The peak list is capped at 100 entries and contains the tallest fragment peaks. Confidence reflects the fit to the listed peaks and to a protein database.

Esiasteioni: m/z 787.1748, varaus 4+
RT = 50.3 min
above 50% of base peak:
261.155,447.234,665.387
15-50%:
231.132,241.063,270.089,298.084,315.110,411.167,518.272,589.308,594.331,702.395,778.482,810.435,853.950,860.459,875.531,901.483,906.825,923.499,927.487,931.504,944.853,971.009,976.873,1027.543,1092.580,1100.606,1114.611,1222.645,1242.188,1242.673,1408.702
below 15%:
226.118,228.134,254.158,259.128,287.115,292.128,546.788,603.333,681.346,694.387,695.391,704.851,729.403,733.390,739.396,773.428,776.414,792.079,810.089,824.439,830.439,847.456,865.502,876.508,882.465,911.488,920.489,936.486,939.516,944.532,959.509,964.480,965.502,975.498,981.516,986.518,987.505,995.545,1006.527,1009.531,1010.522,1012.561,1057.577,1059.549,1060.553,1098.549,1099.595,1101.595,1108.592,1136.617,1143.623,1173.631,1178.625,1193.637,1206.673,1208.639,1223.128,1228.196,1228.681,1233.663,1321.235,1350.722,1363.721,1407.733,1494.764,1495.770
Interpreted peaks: 261.16 (y3 +GGK) | 447.23 (y4 +W) | 518.27 (y5 +A) | 589.31 (y6 +A) | 702.40 (y7 +L) | 773.43 (y8 +A) | 860.46 (y9 +S) | 931.50 (y10 +A) | 1059.55 (y11 +Q) | 810.44 (y16++) | 853.95 (y17++ +S) | 927.49 (y18++ +F) | 971.01 (y19++ +S) | 1027.54 (y20++ +L) | 906.83 (y25+++) | 944.53 (y26+++ +L) | 976.87 (y27+++ +P) | 315.11 (b2 +(cam)-C(cam)P) | 681.35 (b5 +LPR) | 964.48 (b7 +PW) | 1092.58 (b8 +K) | 546.79 (b8++) | 603.33 (b9++ +L) | 987.51 (b16++) | 1143.62 (b19++ +LQA) | 1222.65 (b21++ +SA) | 981.52 (b26+++) | 1350.72 (y25-H2O++) | 594.33 (b9-H2O++) | 1178.63 (b20-NH3++) | 287.12 (a2) | 936.49 (a7) | 665.39 (int(PRPWK)) | 1060.55 (y11 isotope)
Top candidate: (cam)-C(cam)PLPRPWKLSFSYGRALQASALAAWGGK (moderate)
Precursor neutral mass: 3144.670 Da

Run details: Conditions of this sample: genotype: wild type. For digestion, trypsin was used. Fragmentation was carried out by HCD.